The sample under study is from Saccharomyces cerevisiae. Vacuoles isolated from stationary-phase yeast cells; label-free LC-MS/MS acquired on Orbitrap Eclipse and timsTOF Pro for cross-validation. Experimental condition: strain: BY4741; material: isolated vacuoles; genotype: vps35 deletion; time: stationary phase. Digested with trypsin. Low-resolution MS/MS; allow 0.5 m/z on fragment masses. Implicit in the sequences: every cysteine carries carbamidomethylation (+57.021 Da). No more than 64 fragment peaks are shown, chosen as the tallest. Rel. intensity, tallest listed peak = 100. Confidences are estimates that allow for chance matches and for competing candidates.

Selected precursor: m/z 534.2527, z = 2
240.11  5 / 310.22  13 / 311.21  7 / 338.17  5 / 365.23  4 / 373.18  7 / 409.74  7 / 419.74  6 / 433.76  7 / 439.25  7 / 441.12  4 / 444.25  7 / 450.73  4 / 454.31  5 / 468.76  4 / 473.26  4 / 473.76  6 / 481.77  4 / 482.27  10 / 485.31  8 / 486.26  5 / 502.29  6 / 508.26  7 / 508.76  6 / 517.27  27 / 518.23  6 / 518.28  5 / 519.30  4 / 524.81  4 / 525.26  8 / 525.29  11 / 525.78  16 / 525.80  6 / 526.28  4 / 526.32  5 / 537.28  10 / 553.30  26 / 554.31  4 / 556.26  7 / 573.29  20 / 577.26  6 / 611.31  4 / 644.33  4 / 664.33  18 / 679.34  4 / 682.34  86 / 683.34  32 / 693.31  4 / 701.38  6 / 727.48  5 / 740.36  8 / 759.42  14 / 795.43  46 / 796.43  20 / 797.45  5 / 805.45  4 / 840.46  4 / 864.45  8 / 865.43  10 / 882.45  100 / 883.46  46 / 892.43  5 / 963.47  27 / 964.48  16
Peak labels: y2 at 310.22 | y3 at 439.25 | y4 at 553.30 | y5 at 682.34 | y6 at 795.43 | y7 at 882.45 | y5-H2O at 664.33 | y7-H2O at 864.45 | y7-NH3 at 865.43 | b6-H2O at 611.31 | b7-H2O at 740.36 | precursor-H2O(2+) at 525.29 | y4 isotope at 554.31 | y5 isotope at 683.34 | y6 isotope at 796.43 | y7 isotope at 883.46
Call: NASIENEYK (secure, 99%)
Molecular formula: C45H70N12O18 | Calculated mass: 1066.4931 Da | Precursor mass error: -2.1 ppm | Intensity explained: 55% | Backbone bonds with an ion: 6 of 8 | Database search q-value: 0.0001 | Precursor neutral mass: 1066.491 Da | Residues the ladder does not order: N1-A2, Y8-K9